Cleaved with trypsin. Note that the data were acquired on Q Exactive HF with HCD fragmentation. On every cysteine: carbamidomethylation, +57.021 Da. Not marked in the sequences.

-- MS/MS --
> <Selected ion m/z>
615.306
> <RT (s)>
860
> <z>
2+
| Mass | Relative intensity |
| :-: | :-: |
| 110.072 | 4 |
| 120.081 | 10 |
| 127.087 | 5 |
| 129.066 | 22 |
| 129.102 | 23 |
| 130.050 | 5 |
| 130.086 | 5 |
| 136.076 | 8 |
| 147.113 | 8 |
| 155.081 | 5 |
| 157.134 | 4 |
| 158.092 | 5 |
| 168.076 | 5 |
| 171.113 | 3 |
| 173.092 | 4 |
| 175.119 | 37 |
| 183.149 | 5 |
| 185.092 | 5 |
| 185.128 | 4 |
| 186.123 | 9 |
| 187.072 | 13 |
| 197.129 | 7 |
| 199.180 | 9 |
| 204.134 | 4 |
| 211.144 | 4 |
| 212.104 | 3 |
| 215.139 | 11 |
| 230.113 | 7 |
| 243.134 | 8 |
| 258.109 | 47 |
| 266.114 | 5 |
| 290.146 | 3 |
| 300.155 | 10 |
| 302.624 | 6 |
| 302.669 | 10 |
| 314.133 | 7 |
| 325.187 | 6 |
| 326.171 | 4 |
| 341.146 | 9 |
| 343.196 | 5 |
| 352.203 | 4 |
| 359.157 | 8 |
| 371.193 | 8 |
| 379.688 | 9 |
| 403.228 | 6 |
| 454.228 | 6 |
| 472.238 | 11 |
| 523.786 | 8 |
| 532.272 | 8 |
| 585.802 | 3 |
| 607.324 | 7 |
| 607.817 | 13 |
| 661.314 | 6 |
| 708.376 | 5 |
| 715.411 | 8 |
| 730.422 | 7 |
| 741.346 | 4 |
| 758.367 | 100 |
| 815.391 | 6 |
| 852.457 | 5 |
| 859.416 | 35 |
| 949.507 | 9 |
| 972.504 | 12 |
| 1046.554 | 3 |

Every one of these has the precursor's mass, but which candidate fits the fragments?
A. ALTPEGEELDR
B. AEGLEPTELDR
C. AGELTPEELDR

AGELTPEELDR, labeled C.

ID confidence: 99%
Marked peaks: 758.367 = y6; 258.109 = b3; 175.119 = y1; 859.416 = y7; 129.066 = b2; 187.072 = int GE; 972.504 = y8; 215.139 = int LT; 472.238 = b5; 300.155 = int GEL; 379.688 = y6++; 243.134 = int EL; 532.272 = y4; 371.193 = b4; 230.113 = a3; 197.129 = int LT-H2O; 454.228 = b5-H2O; 403.228 = y3; 661.314 = y5; 343.196 = a4; 158.092 = y1-NH3; 741.346 = y6-NH3; 290.146 = y2